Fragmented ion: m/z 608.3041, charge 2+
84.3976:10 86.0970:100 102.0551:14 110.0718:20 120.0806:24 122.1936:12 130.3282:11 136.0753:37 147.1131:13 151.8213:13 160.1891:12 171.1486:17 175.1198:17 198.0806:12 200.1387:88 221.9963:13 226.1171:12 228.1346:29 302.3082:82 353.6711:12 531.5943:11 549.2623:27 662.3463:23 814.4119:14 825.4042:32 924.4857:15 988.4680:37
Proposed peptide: NIYYITGESR, 99%
Modified residues: none
Elemental formula: C54H82N14O18
Share of listed intensity explained: 57%
Bond coverage: 5 of 9
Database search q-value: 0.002
Precursor neutral mass: 1214.594 Da
Stretches of unproven order: N1-I2, T6-G7, E8-S9
Identified fragments:
86.0970  L/I immonium
102.0551  E immonium
136.0753  Y immonium
175.1198  y1
200.1387  a2
228.1346  b2
549.2623  y5
662.3463  y6
825.4042  b7
988.4680  y8

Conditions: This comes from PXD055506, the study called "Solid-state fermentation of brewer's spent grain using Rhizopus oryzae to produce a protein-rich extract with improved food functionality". Organisms in this study: Hordeum vulgare and Rhizopus arrhizus. Sample conditions: treatment: solid-state fermentation with Rhizopus oryzae; material: brewer's spent grain. The protease used was trypsin. MS2 spectra: HCD, acquired on Q Exactive HF.